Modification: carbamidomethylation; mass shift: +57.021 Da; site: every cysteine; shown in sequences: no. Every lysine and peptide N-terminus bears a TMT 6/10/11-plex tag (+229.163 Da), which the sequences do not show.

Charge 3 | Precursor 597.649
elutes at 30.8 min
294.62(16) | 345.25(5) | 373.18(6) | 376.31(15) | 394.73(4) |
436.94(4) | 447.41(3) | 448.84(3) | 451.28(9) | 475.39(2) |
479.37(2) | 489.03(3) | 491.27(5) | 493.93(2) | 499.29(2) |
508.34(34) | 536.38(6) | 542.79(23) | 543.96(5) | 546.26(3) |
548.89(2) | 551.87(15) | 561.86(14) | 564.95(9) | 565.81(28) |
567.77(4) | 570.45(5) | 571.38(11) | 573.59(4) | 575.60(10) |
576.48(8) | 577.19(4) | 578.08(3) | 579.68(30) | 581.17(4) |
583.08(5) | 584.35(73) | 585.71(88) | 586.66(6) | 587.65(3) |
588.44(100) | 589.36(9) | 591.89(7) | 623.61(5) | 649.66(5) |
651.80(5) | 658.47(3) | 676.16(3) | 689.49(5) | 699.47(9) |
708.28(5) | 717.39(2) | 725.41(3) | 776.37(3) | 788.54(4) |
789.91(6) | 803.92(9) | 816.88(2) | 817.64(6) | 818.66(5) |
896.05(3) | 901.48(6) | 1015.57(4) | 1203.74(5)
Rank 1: HEYELNSTPDK
Assignment confidence: confident
Elemental formula: C73[13C]8H125N17[15N]2O26
Calculated mass: 1789.9252 Da
Intensity explained: 41%
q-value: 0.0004
From protein: Protein TASOR (TASOR, Q9UK61)
Protein's organism: Homo sapiens
Observed mass: 1789.925 Da
Order not shown by the fragments: H1-E4
Fragment assignments: 588.44 (y3) | 508.34 (b6++) | 542.79 (b7-H2O++) | 294.62 (y3++) | 551.87 (b7++) | 376.31 (y1) | 571.38 (y3-NH3) | 451.28 (b5++) | 699.47 (b10-H2O++) | 589.36 (y3 iso1) | 901.48 (b5) | 1203.74 (b8) | 491.27 (y2) | 689.49 (y4) | 570.45 (y3-H2O) | 788.54 (b4) | 1015.57 (b6) | 776.37 (y5)

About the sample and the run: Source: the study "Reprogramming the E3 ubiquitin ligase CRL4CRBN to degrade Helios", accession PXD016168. Sample species: Homo sapiens. Recorded for this sample: run type: fraction series; strain: Jurkat; material: cells; health: T-cell acute lymphoblastic leukemia cell line; time: 4 hours; tmt channels: vehicle (DMSO) x3, ALV1 1 µM, ALV2 1 µM; fraction: 8. The proteins had been digested by trypsin. Peptides were fragmented with CID and the spectra were recorded on Orbitrap Fusion Lumos. Fragment m/z values are accurate only to about 0.5.